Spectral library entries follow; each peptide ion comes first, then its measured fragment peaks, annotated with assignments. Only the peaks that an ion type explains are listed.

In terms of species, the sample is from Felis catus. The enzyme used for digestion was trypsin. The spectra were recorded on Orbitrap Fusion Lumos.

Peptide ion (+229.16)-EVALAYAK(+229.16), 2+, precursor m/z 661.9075
<peaks>
  [230.17,999] [whole tag]
  [359.21,703] [b1]
  [529.32,681] [b3]
  [713.44,669] [b5]
  [642.40,644] [b4]
  [610.38,601] [y3]
  [376.28,588] [y1]
  [865.53,537] [y6]
  [681.41,527] [y4]
  [458.28,488] [b2]
  [447.31,396] [y2]
  [794.50,371] [y5]
  [964.60,344] [y7]
  [876.50,304] [b6]
  [331.22,251] [a1]
  [947.54,183] [b7]
  [430.29,172] [a2]
  [652.90,118] [parent-H2O++]
  [501.32,73] [a3]
  [848.51,67] [y6-NH3]
</peaks>
Assignment confidence: high

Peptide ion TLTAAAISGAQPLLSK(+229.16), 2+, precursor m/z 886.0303
<peaks>
  [786.53,999] [y5]
  [1129.67,524] [y9]
  [230.17,495] [whole tag]
  [376.27,493] [y1]
  [214.12,486] [int. AAA]
  [463.31,259] [y2]
  [1042.64,238] [y8]
  [511.29,224] [b6-H2O]
  [576.39,177] [y3]
  [440.25,154] [b5-H2O]
  [1242.75,141] [y10]
  [985.62,140] [y7]
  [897.56,132] [y6-NH3]
  [187.14,115] [a2]
  [215.14,111] [b2]
  [298.17,109] [b3-H2O]
  [315.17,96] [int. TAAA]
</peaks>
Assignment confidence: high

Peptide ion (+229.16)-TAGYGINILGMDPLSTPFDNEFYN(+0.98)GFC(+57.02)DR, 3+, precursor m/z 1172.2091
<peaks>
  [654.26,999] [y5]
  [906.49,969] [b7]
  [679.36,549] [b5]
  [1019.57,532] [b8]
  [792.44,437] [b6]
  [769.29,390] [y6]
  [1435.74,245] [b12]
  [932.35,229] [y7]
  [1189.67,192] [b10]
  [1079.42,175] [y8]
  [622.34,170] [b4]
  [175.12,169] [y1]
  [211.14,141] [int. PL]
  [360.15,140] [int. PFD]
  [1132.65,137] [b9]
  [1681.65,123] [y13]
  [991.58,115] [a8]
  [417.18,109] [int. LGMD]
  [1320.71,108] [b11]
  [183.15,97] [int. PL-CO]
  [603.24,96] [int. PFDNE]
  [878.49,79] [a7]
  [764.44,79] [a6]
  [217.13,73] [int. PF-CO]
  [433.15,73] [y3-NH3]
  [888.47,70] [b7-H2O]
  [326.17,69] [int. DPL]
  [459.27,68] [b3]
  [136.08,65] [Imm-Y]
  [450.18,65] [y3]
  [245.13,63] [int. PF]
</peaks>
Assignment confidence: high

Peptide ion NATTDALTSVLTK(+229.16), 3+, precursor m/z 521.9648
<peaks>
  [477.32,999] [y2]
  [376.27,712] [y1]
  [590.41,640] [y3]
  [158.09,191] [a2]
  [230.17,165] [whole tag]
  [186.09,127] [b2]
  [572.39,101] [y3-H2O]
  [574.24,91] [b6]
  [776.51,89] [y5]
  [556.23,88] [b6-H2O]
  [689.47,86] [y4]
  [877.55,54] [y6]
  [687.33,54] [b7]
  [487.31,52] [y7-NH3++]
  [859.54,51] [y6-H2O]
</peaks>
Assignment confidence: high